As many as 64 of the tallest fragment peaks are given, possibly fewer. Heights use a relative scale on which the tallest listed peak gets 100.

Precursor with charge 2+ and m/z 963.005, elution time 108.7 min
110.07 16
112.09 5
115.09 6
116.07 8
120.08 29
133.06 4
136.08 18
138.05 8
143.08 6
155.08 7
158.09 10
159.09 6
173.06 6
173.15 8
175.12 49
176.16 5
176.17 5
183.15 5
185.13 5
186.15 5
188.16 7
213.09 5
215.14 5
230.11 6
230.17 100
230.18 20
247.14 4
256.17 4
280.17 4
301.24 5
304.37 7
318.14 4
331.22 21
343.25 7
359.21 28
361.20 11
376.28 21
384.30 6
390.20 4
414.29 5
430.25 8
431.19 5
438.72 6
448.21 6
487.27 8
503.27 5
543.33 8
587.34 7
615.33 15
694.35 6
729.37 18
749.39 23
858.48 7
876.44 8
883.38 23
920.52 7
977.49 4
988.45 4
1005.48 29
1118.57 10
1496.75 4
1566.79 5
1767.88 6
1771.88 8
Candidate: (+229.16)-EAGQNFEIIFVSADR
Estimated probability: 0.99
PTMs: a TMT 6/10/11-plex tag on the N-terminus; Share of listed intensity explained: 54%; Cleavages seen: 11 of 14; Stretches of unproven order: F10-V11, S12-D14
Peak identities: 230.17 -> intact tag, 175.12 -> y1, 120.08 -> immonium F, 1005.48 -> b7, 359.21 -> b1, 331.22 -> a1, 729.37 -> b5, 615.33 -> b4, 1118.57 -> b8, 158.09 -> y1-17, 487.27 -> b3, 876.44 -> b6, 430.25 -> b2, 587.34 -> a4, 920.52 -> y8, 694.35 -> y6, 448.21 -> y4, 1566.79 -> y14, 112.09 -> immonium R-17, 431.19 -> y4-17, 390.20 -> internal FEI, 988.45 -> b7-17, 977.49 -> a7

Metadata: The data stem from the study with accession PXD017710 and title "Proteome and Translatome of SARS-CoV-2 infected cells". The sample under study is from Homo sapiens. Recorded for this sample: run type: fraction series; material: cells; fraction: 3. Proteins were proteolysed with trypsin. Measured on Q Exactive HF (HCD).